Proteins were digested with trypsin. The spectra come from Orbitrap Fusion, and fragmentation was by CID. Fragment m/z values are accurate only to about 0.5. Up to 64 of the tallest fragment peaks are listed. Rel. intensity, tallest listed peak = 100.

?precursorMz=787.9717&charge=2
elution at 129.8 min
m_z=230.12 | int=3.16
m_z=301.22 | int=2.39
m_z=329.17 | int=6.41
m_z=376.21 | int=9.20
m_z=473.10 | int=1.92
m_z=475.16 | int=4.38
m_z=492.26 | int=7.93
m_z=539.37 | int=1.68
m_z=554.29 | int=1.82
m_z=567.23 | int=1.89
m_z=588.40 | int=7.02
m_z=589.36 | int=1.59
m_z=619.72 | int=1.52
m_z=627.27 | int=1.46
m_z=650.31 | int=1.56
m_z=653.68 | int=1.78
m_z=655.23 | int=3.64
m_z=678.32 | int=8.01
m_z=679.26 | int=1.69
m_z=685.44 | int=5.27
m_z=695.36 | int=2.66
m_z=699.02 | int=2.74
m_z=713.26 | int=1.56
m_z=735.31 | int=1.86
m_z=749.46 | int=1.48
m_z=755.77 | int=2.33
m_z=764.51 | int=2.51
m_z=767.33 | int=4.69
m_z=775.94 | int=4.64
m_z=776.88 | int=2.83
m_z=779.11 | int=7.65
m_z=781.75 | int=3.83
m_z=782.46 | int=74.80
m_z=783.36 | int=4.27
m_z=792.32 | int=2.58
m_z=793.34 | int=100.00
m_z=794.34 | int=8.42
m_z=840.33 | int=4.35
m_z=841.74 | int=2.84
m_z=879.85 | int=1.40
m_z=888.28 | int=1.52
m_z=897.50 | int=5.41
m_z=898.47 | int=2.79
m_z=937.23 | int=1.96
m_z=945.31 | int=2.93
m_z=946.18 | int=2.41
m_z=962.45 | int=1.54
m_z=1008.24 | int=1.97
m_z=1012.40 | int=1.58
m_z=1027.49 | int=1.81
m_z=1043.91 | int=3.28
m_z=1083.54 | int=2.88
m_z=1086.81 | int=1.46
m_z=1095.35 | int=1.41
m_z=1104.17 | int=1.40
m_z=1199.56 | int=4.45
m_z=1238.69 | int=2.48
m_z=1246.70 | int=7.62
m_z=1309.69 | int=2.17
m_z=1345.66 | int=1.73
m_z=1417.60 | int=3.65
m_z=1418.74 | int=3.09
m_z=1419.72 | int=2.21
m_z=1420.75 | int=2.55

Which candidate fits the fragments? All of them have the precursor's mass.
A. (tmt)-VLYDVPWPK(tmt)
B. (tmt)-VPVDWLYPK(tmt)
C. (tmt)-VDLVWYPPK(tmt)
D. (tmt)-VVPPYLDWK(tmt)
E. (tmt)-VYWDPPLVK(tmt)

E = (tmt)-VYWDPPLVK(tmt).

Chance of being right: 99%
Ion assignments: 376.21 (y1) | 588.40 (y3) | 685.44 (y4) | 782.46 (y5) | 897.50 (y6) | 1083.54 (y7) | 1246.70 (y8) | 329.17 (b1) | 492.26 (b2) | 678.32 (b3) | 793.34 (b4) | 1199.56 (b8) | 764.51 (y5-H2O) | 301.22 (a1) | 650.31 (a3) | 779.11 (prec-H2O²⁺) | 589.36 (y3 isotope) | 679.26 (b3 isotope) | 783.36 (y5 isotope) | 794.34 (b4 isotope) | 898.47 (y6 isotope)